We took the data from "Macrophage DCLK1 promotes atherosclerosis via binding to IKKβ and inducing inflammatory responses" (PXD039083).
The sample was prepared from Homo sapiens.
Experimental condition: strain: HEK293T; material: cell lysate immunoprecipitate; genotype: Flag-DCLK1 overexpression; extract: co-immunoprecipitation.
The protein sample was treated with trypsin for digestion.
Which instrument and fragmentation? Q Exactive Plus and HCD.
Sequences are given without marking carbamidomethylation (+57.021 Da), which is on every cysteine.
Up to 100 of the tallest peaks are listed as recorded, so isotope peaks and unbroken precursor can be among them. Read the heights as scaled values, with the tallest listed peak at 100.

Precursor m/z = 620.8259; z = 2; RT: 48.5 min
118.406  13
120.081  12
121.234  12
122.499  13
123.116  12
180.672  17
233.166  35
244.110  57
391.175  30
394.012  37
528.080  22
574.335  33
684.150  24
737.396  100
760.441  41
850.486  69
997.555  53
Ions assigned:
574.335 y(5)
737.396 y(6) +Y
850.486 y(7) +L
997.555 y(8) +F
244.110 b(2) +GW
391.175 b(3) +F
120.081 F immonium
Shortlist: {"GWFLYTLGQR": "highly likely, 90%"}
Calculated mass: 1239.6400 Da | Precursor mass error: -2.3 ppm | Backbone bonds with an ion: 4 of 9 | From protein: Mitochondrial tRNA-specific 2-thiouridylase 1 (TRMU, O75648) | Protein positions: 258-267 | Neutral mass: 1239.637 Da | Order not fixed by the main ion series: G1-W2, T6-R10